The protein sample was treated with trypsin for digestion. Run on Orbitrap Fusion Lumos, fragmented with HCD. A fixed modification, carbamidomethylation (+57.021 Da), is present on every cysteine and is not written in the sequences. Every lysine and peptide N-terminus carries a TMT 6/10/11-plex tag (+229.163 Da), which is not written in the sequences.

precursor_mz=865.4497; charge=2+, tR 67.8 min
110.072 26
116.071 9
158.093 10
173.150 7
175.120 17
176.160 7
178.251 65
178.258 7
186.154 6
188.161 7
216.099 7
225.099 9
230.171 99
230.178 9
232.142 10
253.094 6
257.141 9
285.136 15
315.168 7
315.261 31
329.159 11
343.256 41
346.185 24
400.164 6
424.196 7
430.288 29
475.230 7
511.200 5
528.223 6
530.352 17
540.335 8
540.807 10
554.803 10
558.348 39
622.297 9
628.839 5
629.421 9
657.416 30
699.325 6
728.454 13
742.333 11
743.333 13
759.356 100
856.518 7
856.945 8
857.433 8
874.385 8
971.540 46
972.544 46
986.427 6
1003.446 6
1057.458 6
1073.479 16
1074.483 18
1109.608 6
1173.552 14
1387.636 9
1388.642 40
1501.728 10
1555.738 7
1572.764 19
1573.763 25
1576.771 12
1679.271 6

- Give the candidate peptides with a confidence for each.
  LSQVAQDHFENGR
Certainty: 99%

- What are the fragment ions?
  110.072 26 imm H
116.071 9 unknown
158.093 10 y1-NH3
173.150 7 unknown
175.120 17 y1
176.160 7 unknown
178.251 65 unknown
178.258 7 unknown
186.154 6 unknown
188.161 7 unknown
216.099 7 internal SQ
225.099 9 internal DH-CO
230.171 99 tag ion
230.178 9 unknown
232.142 10 y2
253.094 6 internal DH
257.141 9 internal HF-CO
285.136 15 internal HF
315.168 7 internal SQV
315.261 31 a1
329.159 11 y3-NH3
343.256 41 b1
346.185 24 y3
400.164 6 internal DHF
424.196 7 unknown
430.288 29 b2
475.230 7 y4
511.200 5 unknown
528.223 6 internal QDHF
530.352 17 a3
540.335 8 b3-H2O
540.807 10 unknown
554.803 10 b8^2
558.348 39 b3
622.297 9 y5
628.839 5 unknown
629.421 9 a4
657.416 30 b4
699.325 6 unknown
728.454 13 b5
742.333 11 y6-NH3
743.333 13 unknown
759.356 100 y6
856.518 7 b6
856.945 8 unknown
857.433 8 unknown
874.385 8 y7
971.540 46 b7
972.544 46 b7 isotope
986.427 6 unknown
1003.446 6 unknown
1057.458 6 unknown
1073.479 16 y9
1074.483 18 y9 isotope
1109.608 6 unknown
1173.552 14 unknown
1387.636 9 y12
1388.642 40 unknown
1501.728 10 unknown
1555.738 7 unknown
1572.764 19 unknown
1573.763 25 unknown
1576.771 12 unknown
1679.271 6 unknown